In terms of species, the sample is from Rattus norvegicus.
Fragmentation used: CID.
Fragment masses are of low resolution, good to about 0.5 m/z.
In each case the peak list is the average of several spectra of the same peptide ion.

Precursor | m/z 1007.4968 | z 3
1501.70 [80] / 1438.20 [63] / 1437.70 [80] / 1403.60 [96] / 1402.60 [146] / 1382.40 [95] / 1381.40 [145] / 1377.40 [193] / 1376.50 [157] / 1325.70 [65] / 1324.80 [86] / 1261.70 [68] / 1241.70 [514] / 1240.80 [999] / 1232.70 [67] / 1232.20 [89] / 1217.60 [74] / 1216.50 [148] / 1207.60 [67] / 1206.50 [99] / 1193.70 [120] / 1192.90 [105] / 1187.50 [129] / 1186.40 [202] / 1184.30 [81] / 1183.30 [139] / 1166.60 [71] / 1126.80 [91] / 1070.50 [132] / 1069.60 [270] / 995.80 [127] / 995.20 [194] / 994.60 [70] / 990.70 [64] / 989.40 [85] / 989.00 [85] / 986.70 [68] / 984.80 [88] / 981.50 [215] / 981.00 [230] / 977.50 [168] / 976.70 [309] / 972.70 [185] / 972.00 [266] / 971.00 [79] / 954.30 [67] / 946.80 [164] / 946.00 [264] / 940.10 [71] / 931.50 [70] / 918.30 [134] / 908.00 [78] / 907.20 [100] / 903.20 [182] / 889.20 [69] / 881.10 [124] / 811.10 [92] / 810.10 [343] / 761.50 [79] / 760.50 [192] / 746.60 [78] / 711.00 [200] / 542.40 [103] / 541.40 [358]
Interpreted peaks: 541.40: y5+ | 1216.50: y11+ | 1402.60: y12+ | 1501.70: y13+ | 918.30: y16++ | 1166.60: y21++ | 1186.40: b11+ | 711.00: b13++ | 760.50: b14++ | 810.10: b15++ | 903.20: b16++ | 976.70: b17++ | 1126.80: b20++ | 1183.30: b21++ | 1240.80: b22++ | 1324.80: b24++ | 1381.40: b25++ | 1437.70: b26++ | 994.60: y9-H2O+ | 889.20: a9+ | 995.80: y17++ or b18-H2O++ | 1069.60: y10+ or b19++ | 542.40: y5+ iso1 | 1187.50: b11+ iso1 | 1217.60: y11+ iso1 | 1403.60: y12+ iso1
First choice: C[Pyro-carbamidomethyl]EEAGC[Carbamidomethyl]GGLLRPHVVWFGENLDPAILK (99%)
Monoisotopic mass: 3019.4684 Da | Share of listed intensity explained: 50% | Source protein: NAD-dependent protein deacylase sirtuin-5, mitochondrial (Sirt5, Q68FX9) | Taxon: Rattus norvegicus | Residues the ladder does not order: C1-C6, G7-R11, P12-H13, G18-N20, P23-A24